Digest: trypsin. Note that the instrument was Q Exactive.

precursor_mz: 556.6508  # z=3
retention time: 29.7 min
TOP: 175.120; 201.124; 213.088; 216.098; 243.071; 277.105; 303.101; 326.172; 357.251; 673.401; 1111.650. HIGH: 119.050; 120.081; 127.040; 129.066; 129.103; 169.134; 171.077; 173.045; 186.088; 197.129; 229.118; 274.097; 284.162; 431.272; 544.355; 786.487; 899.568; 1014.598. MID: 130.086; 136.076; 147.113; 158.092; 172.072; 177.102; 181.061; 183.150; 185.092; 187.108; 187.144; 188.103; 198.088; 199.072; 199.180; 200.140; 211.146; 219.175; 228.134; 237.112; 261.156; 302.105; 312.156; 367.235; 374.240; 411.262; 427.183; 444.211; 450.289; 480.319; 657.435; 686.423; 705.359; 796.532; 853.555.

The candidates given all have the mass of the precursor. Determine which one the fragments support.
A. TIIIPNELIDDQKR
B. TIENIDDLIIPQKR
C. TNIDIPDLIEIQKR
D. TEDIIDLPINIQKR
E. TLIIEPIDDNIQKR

TNIDIPDLIEIQKR, candidate C. The number of matched b and y ions is 2 for A, 2 for B, 11 for C, 3 for D and 3 for E.

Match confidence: 0.99
Interpreted peaks: 216.098 (b2), 673.401 (y5), 326.172 (internal DIP), 1111.650 (y9), 175.120 (y1), 544.355 (y4), 786.487 (y6), 899.568 (y7), 1014.598 (y8), 431.272 (y3), 427.183 (b4-NH3), 199.072 (b2-NH3), 158.092 (y1-NH3), 188.103 (a2), 444.211 (b4), 450.289 (y7²⁺), 198.088 (b2-H2O), 312.156 (b3-NH3)